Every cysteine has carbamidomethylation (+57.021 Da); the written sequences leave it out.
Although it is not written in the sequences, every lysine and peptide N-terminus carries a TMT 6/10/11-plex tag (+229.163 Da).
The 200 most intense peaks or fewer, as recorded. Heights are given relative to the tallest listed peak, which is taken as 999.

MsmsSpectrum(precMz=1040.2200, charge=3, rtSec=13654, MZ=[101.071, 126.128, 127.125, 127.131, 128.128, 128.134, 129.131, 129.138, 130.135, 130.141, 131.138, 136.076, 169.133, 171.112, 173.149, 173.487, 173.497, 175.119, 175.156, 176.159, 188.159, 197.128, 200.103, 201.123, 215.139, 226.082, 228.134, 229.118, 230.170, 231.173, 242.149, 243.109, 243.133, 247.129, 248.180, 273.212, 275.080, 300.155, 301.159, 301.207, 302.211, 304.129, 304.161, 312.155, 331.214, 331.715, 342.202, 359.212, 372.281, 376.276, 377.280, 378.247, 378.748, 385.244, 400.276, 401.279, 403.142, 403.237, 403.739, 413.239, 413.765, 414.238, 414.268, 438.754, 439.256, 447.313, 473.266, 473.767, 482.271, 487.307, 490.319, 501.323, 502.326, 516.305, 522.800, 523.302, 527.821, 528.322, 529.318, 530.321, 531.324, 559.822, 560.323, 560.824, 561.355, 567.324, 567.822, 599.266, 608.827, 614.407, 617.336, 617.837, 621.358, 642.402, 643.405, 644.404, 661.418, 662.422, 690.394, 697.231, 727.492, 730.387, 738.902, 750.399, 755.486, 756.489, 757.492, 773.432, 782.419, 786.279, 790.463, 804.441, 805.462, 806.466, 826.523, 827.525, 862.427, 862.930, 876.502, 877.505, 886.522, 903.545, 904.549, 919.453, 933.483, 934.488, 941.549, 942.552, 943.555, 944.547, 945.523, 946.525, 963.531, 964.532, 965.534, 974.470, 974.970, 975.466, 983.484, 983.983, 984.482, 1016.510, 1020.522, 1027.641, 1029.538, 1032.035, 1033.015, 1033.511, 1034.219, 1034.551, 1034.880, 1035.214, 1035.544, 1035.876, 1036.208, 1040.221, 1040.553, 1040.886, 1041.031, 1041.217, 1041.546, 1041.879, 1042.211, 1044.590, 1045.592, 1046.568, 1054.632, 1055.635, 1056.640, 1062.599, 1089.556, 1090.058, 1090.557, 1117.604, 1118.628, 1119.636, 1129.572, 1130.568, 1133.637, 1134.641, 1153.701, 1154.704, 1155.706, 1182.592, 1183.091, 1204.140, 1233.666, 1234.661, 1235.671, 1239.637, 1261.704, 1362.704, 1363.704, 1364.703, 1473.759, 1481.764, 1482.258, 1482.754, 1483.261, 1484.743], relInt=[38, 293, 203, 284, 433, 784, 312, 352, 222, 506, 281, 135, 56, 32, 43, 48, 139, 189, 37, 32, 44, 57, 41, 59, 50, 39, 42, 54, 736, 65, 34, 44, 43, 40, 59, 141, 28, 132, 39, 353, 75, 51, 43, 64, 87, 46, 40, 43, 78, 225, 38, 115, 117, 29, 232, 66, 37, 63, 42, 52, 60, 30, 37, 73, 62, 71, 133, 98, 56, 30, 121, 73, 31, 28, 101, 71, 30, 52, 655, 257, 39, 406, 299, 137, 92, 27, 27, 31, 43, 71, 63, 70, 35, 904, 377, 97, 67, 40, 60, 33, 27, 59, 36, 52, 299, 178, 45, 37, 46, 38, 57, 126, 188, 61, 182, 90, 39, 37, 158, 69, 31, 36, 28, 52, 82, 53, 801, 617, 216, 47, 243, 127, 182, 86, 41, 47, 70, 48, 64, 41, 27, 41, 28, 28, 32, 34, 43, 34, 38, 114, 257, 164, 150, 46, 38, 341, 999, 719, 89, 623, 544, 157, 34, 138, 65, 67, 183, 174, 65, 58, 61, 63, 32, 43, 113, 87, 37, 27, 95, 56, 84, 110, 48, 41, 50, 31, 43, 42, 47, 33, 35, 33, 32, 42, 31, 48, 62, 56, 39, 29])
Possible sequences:
- AVELLADIVQNCSLEDSQIEKER isolated at M+1, 0.40
- AVELLADIVQN[+0.9840]CSLEDSQIEKER, 0.25
- AVELLADIVQ[+0.9840]NCSLEDSQIEKER, 0.05
- anything else, 0.30
Observed mass: 3117.638 Da (M+1 peak)
Peak annotations for the first candidate: 642.40 = b4 | 941.55 = b7 | 128.13 = reporter | 230.17 = cleaved tag | 529.32 = b3 | 942.55 = b7 M+1 | 130.14 = reporter | 128.13 = reporter | 559.82 = y7²⁺ | 643.41 = y3-H2O | 301.21 = b1 | 129.14 = reporter | 129.13 = reporter | 755.49 = b5 | 560.32 = y7²⁺ M+1 | 126.13 = reporter | 127.13 = reporter | 131.14 = reporter | 530.32 = b3 M+1 | 1034.88 = parent-NH3³⁺ M+2 | 400.28 = b2 | 130.14 = reporter | 943.56 = b7 M+2 | 127.13 = reporter | 175.12 = y1 | 1054.63 = b8 | 826.52 = b6 | 756.49 = b5 M+1 | 1055.64 = b8 M+1 | 1035.21 = parent-NH3³⁺ M+3 | 273.21 = a1 | 560.82 = y7²⁺ M+2 | 300.16 = LAD internal | 1034.55 = parent-NH3³⁺ M+1 | 1118.63 = y7 | 1154.70 = b9 M+1 | 644.40 = y3-H2O M+1 | 827.53 = b6 M+1 | 1119.64 = y7 M+1 | 331.21 = y3²⁺ | 1153.70 = b9 | 372.28 = a2 | 302.21 = b1 M+1 | 501.32 = a3 | 614.41 = a4 | 617.84 = y8²⁺ M+1 | 974.97 = y14-NH3²⁺ M+1 | 661.42 = y3 | 401.28 = b2 M+1 | 231.17 = cleaved tag M+1 | 1056.64 = b8 M+2 | 617.34 = y8²⁺ | 201.12 = SL internal | 790.46 = y4 | 229.12 = VE internal | 413.24 = LLAD internal | 215.14 = EL-CO internal | 1155.71 = b9 M+2 | 975.47 = y14-NH3²⁺ M+2 | 1235.67 = y8 M+2 | 974.47 = y14-NH3²⁺ | 331.72 = y3²⁺ M+1 | 757.49 = b5 M+2 | 243.11 = QN internal | 304.16 = y2 | 243.13 = EL internal | 1233.67 = y8 | 608.83 = y8-NH3²⁺ | 228.13 = VQ internal | 1364.70 = y9 M+2 | 1234.66 = y8 M+1 | 342.20 = VEL internal | 662.42 = y3 M+1 | 301.16 = LAD internal M+1 | 531.32 = b3 M+2 | 101.07 = Imm-Q | 1034.22 = parent-NH3³⁺ | 773.43 = y4-NH3 | 403.14 = QNC internal | 903.55 = y5 | 242.15 = QI internal | 1362.70 = y9 | 1363.70 = y9 M+1 | 886.52 = y5-NH3 | 502.33 = a3 M+1 | 487.31 = EK internal | 414.24 = LLAD internal M+1 | 904.55 = y5 M+1 | 275.08 = NC internal | 516.31 = y6²⁺ | 727.49 = a5

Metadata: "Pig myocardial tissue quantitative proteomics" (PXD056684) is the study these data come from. Sample species: Sus scrofa domesticus. Recorded for this sample: strain: Large White; material: myocardial tissue. Proteins were proteolysed with trypsin. Data were collected with HCD fragmentation on Orbitrap Fusion.